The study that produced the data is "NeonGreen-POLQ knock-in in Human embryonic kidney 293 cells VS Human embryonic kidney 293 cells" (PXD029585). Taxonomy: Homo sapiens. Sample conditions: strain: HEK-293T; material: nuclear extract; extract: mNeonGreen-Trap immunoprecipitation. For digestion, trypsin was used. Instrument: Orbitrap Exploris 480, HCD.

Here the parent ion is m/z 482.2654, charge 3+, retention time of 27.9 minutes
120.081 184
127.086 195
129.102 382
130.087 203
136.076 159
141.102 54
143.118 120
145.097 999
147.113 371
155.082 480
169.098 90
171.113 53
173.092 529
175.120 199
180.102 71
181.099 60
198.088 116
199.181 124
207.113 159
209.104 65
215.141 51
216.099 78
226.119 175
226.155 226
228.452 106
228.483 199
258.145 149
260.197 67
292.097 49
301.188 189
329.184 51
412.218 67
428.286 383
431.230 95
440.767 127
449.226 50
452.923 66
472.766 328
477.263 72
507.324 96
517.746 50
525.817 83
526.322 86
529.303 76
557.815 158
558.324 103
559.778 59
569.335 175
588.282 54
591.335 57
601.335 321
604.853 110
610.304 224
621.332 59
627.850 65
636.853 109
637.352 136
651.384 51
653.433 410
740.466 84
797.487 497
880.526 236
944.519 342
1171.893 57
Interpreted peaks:
mz,ion
147.11,y1 +K
260.20,y2 +I
428.29,y4 +PA
653.43,y6 +PK
740.47,y7 +S
797.49,y8 +G
944.52,y9 +M(ox)
472.77,y9^2+
529.30,y10^2+ +I
557.82,y11^2+ +G
601.34,y12^2+ +S
636.85,y13^2+ +A
173.09,b2 +AT
129.10,y1-H2O
130.09,y1-NH3
880.53,y9-CH4SO
440.77,y9-CH4SO^2+
525.82,y11-CH4SO^2+
569.34,y12-CH4SO^2+
604.85,y13-CH4SO^2+
627.85,y13-H2O^2+
155.08,b2-H2O
226.12,b3-H2O
145.10,a2
141.10,PA-CO internal
143.12,GI-CO internal
169.10,PA internal
171.11,GI internal
198.09,ASG-H2O internal
216.10,ASG internal
226.16,PK internal
258.15,SGI internal
292.10,M(ox)GS internal
329.18,ASGI internal
526.32,y11-CH4SO^2+ isotope
637.35,y13^2+ isotope
Peptide candidates:
* ATASGIM(ox)GSPKPAIK (prob. 99%)
PTMs: oxidation on M7
Molecular formula: C62H109N17O20S
Precursor mass error: -0.8 ppm
Bonds covered: 11 of 14
Measured neutral mass: 1443.774 Da
Residues whose order the peaks leave open: A1-T2, P10-K11, P12-A13